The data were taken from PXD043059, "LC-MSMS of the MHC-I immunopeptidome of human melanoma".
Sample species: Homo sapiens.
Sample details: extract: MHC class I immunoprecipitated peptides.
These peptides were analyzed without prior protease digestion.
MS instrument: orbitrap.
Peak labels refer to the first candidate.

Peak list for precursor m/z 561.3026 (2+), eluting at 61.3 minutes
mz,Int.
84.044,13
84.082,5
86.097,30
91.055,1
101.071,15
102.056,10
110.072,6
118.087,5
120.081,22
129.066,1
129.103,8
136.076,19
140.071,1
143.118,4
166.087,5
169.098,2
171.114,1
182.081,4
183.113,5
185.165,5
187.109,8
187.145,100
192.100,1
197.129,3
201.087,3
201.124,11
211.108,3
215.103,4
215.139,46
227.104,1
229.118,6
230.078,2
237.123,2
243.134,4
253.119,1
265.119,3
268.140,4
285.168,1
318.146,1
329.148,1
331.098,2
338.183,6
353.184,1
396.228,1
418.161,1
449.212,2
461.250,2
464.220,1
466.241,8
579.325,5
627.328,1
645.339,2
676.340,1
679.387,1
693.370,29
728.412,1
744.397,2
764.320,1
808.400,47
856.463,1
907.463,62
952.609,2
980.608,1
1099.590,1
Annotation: 182.081 (y1), 338.183 (y2), 466.241 (y3), 579.325 (y4), 693.370 (y5), 808.400 (y6), 907.463 (y7), 215.139 (b2), 449.212 (y3-NH3), 676.340 (y5-NH3), 197.129 (b2-H2O), 187.145 (a2), 187.109 (int. VD-CO), 215.103 (int. VD), 230.078 (int. DN), 285.168 (int. QR), 329.148 (int. VDN), 84.044 (imm(Q-NH3)), 86.097 (imm(L/I)), 101.071 (imm(Q)), 136.076 (imm(Y))
Rank 1: TLVDNIQRY
Confidence in the match: 0.99
Chemical formula: C49H80N14O16
Monoisotopic mass: 1120.5877 Da
Precursor error: +2.6 ppm
Intensity explained: 74%
Backbone bonds with an ion: 7 of 8